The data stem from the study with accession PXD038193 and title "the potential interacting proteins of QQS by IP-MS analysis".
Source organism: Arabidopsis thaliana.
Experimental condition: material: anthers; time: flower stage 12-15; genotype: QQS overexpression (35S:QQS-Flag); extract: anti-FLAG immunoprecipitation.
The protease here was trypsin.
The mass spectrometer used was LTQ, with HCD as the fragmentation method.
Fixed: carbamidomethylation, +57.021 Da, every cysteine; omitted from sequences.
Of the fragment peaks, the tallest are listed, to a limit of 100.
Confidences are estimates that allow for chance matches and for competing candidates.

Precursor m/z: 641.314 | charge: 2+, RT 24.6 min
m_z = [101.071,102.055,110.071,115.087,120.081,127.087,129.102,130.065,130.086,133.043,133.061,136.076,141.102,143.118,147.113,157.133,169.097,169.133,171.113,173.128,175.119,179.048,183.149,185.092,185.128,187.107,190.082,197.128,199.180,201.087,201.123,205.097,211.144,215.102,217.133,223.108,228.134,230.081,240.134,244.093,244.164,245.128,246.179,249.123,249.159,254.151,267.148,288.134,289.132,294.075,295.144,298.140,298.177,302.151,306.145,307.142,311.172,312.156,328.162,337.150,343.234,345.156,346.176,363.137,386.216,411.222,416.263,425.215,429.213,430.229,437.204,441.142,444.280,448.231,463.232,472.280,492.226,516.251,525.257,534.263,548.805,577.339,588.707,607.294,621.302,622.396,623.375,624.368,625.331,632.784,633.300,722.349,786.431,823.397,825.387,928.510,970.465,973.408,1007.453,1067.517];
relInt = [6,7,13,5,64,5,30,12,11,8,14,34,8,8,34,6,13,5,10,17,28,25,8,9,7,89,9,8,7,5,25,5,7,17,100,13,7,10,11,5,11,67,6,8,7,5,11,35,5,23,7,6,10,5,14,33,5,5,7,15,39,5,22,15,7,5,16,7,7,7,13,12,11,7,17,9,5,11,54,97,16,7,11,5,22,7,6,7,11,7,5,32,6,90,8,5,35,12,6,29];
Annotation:
- imm F, 120.081
- y1-H2O, 129.102
- y1-NH3, 130.086
- imm C(cam), 133.043
- y1, 147.113
- a2, 187.107
- b2, 215.102
- AGV internal, 228.134
- y2-H2O, 289.132
- y6-H2O 2+, 302.151
- y2, 307.142
- b3, 312.156
- PFT-H2O internal, 328.162
- PFT internal, 346.176
- FTTS internal, 437.204
- y4, 463.232
- y10-H2O 2+, 525.257
- y6, 621.302
- y7, 722.349
- y8, 823.397
- y9, 970.465
- y10, 1067.517
Proposed sequence: DVPFTTSAGVCK
Match confidence: 0.99
Monoisotopic mass: 1280.6071 Da; Intensity explained: 37%; Backbone bonds with an ion: 8 of 11